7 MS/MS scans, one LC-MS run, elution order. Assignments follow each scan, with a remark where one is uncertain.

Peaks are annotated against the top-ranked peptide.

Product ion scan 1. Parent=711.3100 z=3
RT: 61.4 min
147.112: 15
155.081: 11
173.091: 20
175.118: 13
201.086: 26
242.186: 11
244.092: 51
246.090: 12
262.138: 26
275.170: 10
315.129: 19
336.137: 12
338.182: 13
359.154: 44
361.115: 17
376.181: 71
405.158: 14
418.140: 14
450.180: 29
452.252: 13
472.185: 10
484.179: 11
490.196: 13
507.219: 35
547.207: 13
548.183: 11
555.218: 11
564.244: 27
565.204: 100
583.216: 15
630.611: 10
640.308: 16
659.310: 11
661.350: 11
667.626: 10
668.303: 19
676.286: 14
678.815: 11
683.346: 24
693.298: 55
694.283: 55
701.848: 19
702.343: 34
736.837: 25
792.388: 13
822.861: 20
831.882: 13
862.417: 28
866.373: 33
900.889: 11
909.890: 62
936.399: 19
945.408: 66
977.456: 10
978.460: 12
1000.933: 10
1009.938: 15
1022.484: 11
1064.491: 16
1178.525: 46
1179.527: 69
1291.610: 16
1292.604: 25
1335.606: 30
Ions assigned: 147.112 -> y1; 275.170 -> y2; 630.611 -> y17+++; 659.310 -> y11-H2O++; 661.350 -> y5; 668.303 -> y11++; 736.837 -> y12++; 792.388 -> y6; 822.861 -> y14++; 866.373 -> y15++; 900.889 -> y16-H2O++; 909.890 -> y16++; 936.399 -> y17-H2O++; 945.408 -> y17++; 1000.933 -> y18-H2O++; 1009.938 -> y18++; 1022.484 -> y8; 1335.606 -> y11
Peptide matches:
1) [+42.0106]-AEASSGDHPTDTEMKEEQK	0.90
Organism: Homo sapiens
Residues whose order the peaks leave open: G6-D7, P9-D11, T12-E13, K15-E17

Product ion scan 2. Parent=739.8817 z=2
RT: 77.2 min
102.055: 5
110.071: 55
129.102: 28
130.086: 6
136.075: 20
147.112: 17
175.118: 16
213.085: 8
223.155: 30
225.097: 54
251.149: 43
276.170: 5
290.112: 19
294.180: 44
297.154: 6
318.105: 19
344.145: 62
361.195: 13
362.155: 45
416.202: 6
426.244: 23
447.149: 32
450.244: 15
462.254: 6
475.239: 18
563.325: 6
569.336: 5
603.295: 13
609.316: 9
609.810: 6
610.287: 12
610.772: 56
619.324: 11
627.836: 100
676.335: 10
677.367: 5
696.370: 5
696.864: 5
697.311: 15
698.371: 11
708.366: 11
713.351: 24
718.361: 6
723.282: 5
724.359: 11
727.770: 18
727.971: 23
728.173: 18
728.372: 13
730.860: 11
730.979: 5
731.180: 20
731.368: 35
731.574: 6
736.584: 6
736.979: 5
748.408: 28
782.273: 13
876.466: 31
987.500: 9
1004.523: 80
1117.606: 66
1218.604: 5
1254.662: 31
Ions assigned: 110.071 -> imm H; 175.118 -> y1; 223.155 -> internal HL-CO; 225.097 -> b2; 251.149 -> internal HL; 344.145 -> b3-H2O; 362.155 -> b3; 450.244 -> y3; 475.239 -> b4; 563.325 -> y4; 603.295 -> b5; 619.324 -> y10-NH3++; 627.836 -> y10++; 677.367 -> y5; 696.370 -> y11++; 713.351 -> b6-H2O; 748.408 -> y6; 876.466 -> y7; 987.500 -> y8-NH3; 1004.523 -> y8; 1117.606 -> y9; 1254.662 -> y10
Peptide matches:
1) SHHLQQANIQFR	0.99
Organism: Homo sapiens
Residues whose order the peaks leave open: Q10-F11

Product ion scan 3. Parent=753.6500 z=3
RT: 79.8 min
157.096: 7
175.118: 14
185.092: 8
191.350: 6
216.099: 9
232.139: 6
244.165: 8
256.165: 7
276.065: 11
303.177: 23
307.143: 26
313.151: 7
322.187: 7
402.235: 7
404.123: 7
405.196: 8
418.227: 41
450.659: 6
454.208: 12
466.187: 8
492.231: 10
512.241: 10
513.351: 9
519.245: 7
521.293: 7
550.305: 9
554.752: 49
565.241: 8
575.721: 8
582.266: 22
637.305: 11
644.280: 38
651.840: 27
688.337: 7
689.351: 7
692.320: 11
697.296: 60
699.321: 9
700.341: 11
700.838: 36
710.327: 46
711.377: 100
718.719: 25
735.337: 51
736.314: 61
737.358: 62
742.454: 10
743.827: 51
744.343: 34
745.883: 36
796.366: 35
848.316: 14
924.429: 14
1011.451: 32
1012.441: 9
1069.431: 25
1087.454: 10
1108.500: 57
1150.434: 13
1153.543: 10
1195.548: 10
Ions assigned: 276.065 -> b2; 307.143 -> y2; 313.151 -> internal QSP; 404.123 -> b3; 454.208 -> y3; 554.752 -> y9++; 565.241 -> y4-NH3; 575.721 -> b10++; 582.266 -> y4; 697.296 -> y5; 796.366 -> y6; 848.316 -> b7; 924.429 -> y7; 1011.451 -> y8; 1108.500 -> y9; 1150.434 -> b10; 1195.548 -> y10
Peptide matches:
1) C[+57.0215]DQNKDSSQSPSQVDQFC[+57.0215]K at M+1	0.90
Organism: Homo sapiens
Residues whose order the peaks leave open: C1-D2, N4-S7, S8-Q9, C18-K19

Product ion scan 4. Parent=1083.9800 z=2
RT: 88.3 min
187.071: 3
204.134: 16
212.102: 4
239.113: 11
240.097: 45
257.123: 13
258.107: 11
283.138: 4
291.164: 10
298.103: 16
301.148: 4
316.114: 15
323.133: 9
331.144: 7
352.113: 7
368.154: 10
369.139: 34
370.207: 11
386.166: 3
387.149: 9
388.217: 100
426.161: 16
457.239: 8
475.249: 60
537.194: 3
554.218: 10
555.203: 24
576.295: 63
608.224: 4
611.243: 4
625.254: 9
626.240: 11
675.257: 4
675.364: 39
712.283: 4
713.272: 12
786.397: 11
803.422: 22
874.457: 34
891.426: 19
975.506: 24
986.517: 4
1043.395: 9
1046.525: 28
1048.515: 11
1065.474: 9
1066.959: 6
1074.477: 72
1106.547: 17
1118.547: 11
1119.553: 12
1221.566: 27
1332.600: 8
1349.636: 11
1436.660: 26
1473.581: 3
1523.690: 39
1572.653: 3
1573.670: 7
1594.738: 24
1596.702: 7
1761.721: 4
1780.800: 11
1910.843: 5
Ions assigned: 187.071 -> internal EG; 204.134 -> y2; 239.113 -> b2-H2O; 240.097 -> b2-NH3; 257.123 -> b2; 258.107 -> internal QE; 283.138 -> internal TAQ-H2O; 291.164 -> y3; 298.103 -> internal EGE-H2O; 301.148 -> internal TAQ; 316.114 -> internal EGE; 368.154 -> b3-H2O; 369.139 -> b3-NH3; 370.207 -> y4-H2O; 386.166 -> b3; 387.149 -> internal EGEA; 388.217 -> y4; 426.161 -> b4-NH3; 457.239 -> y5-H2O; 475.249 -> y5; 554.218 -> b5-H2O; 555.203 -> b5-NH3; 576.295 -> y6; 625.254 -> b6-H2O; 626.240 -> b6-NH3; 675.364 -> y7; 712.283 -> b7-H2O; 713.272 -> b7-NH3; 786.397 -> y8-NH3; 803.422 -> y8; 874.457 -> y9; 975.506 -> y10; 1043.395 -> b10-NH3; 1074.477 -> precursor-H2O++; 1106.547 -> y11; 1221.566 -> y12; 1332.600 -> y13-NH3; 1349.636 -> y13; 1436.660 -> y14; 1473.581 -> b14-H2O; 1523.690 -> y15; 1572.653 -> b15-H2O; 1573.670 -> b15-H2O isotope; 1594.738 -> y16; 1761.721 -> b17-NH3; 1780.800 -> y18
Peptide matches:
1) QQEGEASSQDMTAQVTSPSGK at M+1	0.90
Organism: Homo sapiens
Residues whose order the peaks leave open: G4-E5, G20-K21

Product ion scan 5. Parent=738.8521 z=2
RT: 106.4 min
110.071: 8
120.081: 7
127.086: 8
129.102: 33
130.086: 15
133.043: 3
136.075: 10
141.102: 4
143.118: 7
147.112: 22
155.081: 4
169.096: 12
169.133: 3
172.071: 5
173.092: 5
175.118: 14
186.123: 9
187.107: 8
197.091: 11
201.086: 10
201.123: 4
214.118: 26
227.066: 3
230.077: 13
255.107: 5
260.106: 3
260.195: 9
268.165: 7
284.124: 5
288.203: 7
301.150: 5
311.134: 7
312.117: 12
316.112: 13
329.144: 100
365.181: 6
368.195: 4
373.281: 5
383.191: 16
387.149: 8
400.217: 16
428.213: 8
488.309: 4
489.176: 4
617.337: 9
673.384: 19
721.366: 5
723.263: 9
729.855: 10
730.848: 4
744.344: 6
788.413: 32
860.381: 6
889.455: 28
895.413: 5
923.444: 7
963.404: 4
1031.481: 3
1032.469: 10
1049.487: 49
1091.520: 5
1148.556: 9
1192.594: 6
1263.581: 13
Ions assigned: 129.102 -> y1-H2O; 130.086 -> y1-NH3; 133.043 -> imm C(cam); 147.112 -> y1; 186.123 -> a2; 197.091 -> b2-NH3; 214.118 -> b2; 230.077 -> internal ND; 260.106 -> internal VC[+57.0215]; 260.195 -> y2; 301.150 -> a3; 311.134 -> b3-H2O; 312.117 -> b3-NH3; 329.144 -> b3; 373.281 -> y3; 400.217 -> a4; 428.213 -> b4; 488.309 -> y4; 489.176 -> internal NDVC[+57.0215]; 673.384 -> y6; 788.413 -> y7; 889.455 -> y8; 1031.481 -> y9-H2O; 1032.469 -> y9-NH3; 1049.487 -> y9; 1148.556 -> y10; 1263.581 -> y11
Peptide matches:
1) VNDVC[+57.0215]TN[+0.9840]GQDLIK	0.99
Organism: Homo sapiens
Residues whose order the peaks leave open: V1-N2, G8-Q9

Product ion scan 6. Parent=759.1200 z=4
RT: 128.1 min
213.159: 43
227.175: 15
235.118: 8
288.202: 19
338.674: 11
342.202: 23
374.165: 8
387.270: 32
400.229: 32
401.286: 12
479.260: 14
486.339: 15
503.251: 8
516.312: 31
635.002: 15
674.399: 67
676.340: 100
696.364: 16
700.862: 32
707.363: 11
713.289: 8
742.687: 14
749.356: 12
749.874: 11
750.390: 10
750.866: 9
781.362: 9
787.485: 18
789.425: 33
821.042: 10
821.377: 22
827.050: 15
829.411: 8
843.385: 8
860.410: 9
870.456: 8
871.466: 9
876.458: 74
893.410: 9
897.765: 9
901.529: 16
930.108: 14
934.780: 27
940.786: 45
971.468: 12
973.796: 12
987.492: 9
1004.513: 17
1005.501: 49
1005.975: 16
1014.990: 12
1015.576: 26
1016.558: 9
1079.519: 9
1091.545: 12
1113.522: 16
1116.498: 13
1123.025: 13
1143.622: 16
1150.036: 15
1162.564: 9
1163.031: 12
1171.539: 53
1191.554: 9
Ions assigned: 213.159 -> b2; 235.118 -> internal HP; 338.674 -> y5++; 342.202 -> b3; 374.165 -> internal ASQS; 387.270 -> y3; 479.260 -> internal EIVH; 516.312 -> y4; 676.340 -> y5; 750.866 -> y13++; 781.362 -> y20+++; 789.425 -> y6; 827.050 -> y21+++; 876.458 -> y7; 897.765 -> y23+++; 940.786 -> y24+++; 971.468 -> b17++; 973.796 -> y25+++; 987.492 -> y8-NH3; 1004.513 -> y8; 1005.975 -> b18-H2O++; 1014.990 -> b18++; 1091.545 -> y9; 1113.522 -> b20-H2O++; 1123.025 -> y19++; 1163.031 -> y20-NH3++; 1171.539 -> y20++
Peptide matches:
1) LVEIVHPSQEEDRHSNASQSLC[+57.0215]EIVR at M+1	0.65
2) LVEIVHPSQEEDRHSNASQ[+0.9840]SLC[+57.0215]EIVR	0.15
3) LVEIVHPSQEEDRHSN[+0.9840]ASQSLC[+57.0215]EIVR	0.10
4) another sequence or form	0.10
Organism: Homo sapiens

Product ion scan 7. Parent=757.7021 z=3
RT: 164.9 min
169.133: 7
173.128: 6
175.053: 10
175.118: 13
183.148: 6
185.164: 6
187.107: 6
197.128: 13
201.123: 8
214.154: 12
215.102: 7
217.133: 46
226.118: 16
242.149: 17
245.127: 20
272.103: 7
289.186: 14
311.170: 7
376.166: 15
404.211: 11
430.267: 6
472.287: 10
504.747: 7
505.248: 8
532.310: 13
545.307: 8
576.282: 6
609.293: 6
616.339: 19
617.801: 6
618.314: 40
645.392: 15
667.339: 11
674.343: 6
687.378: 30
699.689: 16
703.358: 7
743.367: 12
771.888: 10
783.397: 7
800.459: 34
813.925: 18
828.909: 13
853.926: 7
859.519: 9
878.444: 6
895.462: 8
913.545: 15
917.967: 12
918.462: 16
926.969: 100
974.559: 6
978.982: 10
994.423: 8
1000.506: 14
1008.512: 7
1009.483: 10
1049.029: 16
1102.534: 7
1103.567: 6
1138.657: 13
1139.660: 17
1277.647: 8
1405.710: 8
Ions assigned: 175.053 -> b1; 201.123 -> y2-NH3; 272.103 -> b2; 289.186 -> y3; 311.170 -> internal PVN; 404.211 -> y4; 430.267 -> y8++; 505.248 -> internal PVNHG; 532.310 -> y5; 576.282 -> internal PVNHGA; 618.314 -> y18+++; 645.392 -> y6; 667.339 -> y19+++; 699.689 -> y20+++; 703.358 -> y14++; 771.888 -> y15++; 828.909 -> y16++; 859.519 -> y8; 878.444 -> y17++; 917.967 -> y18-H2O++; 918.462 -> y18-NH3++; 926.969 -> y18++; 1000.506 -> y19++; 1049.029 -> y20++; 1277.647 -> y12; 1405.710 -> y14
Peptide matches:
1) [+43.0058]-MPFPVNHGASSEDTLLKDAAK	0.99
Organism: Homo sapiens
Residues whose order the peaks leave open: G8-A9, S10-D13, T14-L15, A19-K21

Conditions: Species of origin: Homo sapiens. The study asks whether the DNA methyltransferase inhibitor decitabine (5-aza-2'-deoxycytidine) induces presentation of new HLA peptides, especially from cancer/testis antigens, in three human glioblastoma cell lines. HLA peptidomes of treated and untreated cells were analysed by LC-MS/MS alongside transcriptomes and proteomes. The sample: material: glioblastoma cell line cells. Precursor fragmentation: HCD.